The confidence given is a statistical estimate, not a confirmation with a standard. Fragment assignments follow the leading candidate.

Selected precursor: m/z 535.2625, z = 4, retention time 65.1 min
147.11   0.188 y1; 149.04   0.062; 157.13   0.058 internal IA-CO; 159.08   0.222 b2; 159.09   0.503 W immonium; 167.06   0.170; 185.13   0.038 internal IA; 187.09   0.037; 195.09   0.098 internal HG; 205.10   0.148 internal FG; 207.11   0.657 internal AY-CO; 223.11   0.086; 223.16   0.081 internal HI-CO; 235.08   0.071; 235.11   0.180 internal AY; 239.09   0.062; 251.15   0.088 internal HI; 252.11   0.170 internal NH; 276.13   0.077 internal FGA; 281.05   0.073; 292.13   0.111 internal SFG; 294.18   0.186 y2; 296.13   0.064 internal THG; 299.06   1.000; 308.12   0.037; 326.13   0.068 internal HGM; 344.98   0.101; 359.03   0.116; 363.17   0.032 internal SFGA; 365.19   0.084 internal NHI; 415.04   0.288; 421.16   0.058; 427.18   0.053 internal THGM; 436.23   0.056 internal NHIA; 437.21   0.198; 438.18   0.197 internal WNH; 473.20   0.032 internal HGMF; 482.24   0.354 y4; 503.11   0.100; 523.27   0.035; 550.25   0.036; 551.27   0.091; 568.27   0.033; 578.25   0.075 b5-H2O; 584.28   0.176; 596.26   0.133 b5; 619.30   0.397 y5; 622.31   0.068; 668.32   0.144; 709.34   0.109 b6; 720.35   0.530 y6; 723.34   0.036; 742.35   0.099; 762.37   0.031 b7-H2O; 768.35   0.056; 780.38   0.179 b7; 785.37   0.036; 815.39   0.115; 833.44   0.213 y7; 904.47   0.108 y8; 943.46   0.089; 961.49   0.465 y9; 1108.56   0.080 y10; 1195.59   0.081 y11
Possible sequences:
1. GTWNHIAYSFGALTHGMFK	very high, 99%
Mods: none; Share of listed intensity explained: 64%; Cleavages seen: 14 of 18; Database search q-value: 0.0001; Precursor neutral mass: 2137.021 Da

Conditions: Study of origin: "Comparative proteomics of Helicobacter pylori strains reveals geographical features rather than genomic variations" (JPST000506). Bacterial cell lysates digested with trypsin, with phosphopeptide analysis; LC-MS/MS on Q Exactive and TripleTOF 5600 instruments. Conditions of this sample: organism: Helicobacter pylori. Digest: trypsin.